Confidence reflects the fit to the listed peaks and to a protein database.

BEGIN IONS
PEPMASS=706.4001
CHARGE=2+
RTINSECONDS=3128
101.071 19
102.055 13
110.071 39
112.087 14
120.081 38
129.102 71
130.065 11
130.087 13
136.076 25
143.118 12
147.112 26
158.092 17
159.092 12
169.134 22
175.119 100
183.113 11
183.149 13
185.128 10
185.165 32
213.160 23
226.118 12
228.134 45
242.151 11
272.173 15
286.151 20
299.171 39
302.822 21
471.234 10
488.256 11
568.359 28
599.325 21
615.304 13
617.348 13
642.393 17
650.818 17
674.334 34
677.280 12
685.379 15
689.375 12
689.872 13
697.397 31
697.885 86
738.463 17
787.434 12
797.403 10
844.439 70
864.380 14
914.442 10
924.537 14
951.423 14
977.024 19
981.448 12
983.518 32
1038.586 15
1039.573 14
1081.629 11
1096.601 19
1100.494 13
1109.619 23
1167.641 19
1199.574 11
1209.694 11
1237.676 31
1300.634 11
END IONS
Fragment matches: 101.071 [imm Q]; 112.087 [imm R-NH3]; 158.092 [y(1)-NH3]; 159.092 [imm W]; 175.119 [y(1)]; 185.128 [AL internal]; 228.134 [b(2)]; 286.151 [y(2)-NH3]; 299.171 [b(3)]; 471.234 [y(4)-NH3]; 488.256 [y(4)]; 568.359 [b(5)]; 674.334 [y(5)]; 697.397 [parent-H2O(2+)]; 697.885 [parent-NH3(2+)]; 738.463 [b(7)]; 844.439 [y(7)]; 924.537 [b(8)]; 983.518 [y(8)-NH3]; 1038.586 [b(9)]; 1081.629 [a(10)]; 1096.601 [y(9)-NH3]; 1109.619 [b(10)]; 1167.641 [y(10)-NH3]; 1237.676 [b(11)]
First choice: LNALRGLWNAQR
ID confidence: almost certain, 99%
Theoretical neutral mass: 1410.7844 Da; Precursor mass error: +0.9 ppm; Cleavages seen: 8 of 11; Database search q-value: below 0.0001; Neutral mass: 1410.786 Da

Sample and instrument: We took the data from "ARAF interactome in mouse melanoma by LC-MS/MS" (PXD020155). Species sampled: Mus musculus. Recorded for this sample: strain: NRAS-mutated mouse melanoma cells; material: cultured melanoma cells; medium: HAM F-12 with 10% fetal bovine serum; extract: anti-ARAF immunoprecipitation, on-bead tryptic digest. The protease here was trypsin. Mass spectrometer: Q Exactive HF-X. Fragmentation method: HCD.